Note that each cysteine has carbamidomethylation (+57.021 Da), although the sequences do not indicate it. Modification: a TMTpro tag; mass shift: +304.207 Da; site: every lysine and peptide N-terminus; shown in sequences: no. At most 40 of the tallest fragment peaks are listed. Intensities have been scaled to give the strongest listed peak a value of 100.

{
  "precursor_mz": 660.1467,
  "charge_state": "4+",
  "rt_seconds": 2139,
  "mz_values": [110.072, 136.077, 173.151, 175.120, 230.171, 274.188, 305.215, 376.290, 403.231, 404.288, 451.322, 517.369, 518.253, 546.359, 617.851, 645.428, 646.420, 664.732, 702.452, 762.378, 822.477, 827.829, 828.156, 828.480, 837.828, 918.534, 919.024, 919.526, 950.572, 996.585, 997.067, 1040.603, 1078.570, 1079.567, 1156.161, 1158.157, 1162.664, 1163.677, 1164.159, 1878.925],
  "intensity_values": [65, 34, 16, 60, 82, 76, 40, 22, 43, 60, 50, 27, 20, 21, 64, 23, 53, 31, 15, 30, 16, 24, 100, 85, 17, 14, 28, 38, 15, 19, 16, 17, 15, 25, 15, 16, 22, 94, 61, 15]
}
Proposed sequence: VIEPLKDFHKDEVR
P(correct): 0.99
Close rivals: none
Calculated monoisotopic mass: 2636.5472 Da
Mass error: +4.0 ppm
Explained intensity: 41%
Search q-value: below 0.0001
Species: Mus musculus
Residues the ladder does not order: P4-D7, F8-H9
Fragment matches: imm. H = 110.072, y(1) = 175.120, y(2) = 274.188, cleaved tag = 305.215, a(1) = 376.290, y(3) = 403.231, b(1) = 404.288, b(2) = 517.369, y(4) = 518.253, y(7)++ = 617.851, b(3) = 646.420, y(11)+++ = 664.732, b(7)++ = 702.452, y(5) = 950.572, y(11)++ = 996.585

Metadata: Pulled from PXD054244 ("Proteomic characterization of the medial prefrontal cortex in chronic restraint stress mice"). Biological source: Mus musculus. Recorded for this sample: material: medial prefrontal cortex. The peptides result from digestion with trypsin. MS/MS acquired on Orbitrap Fusion Lumos.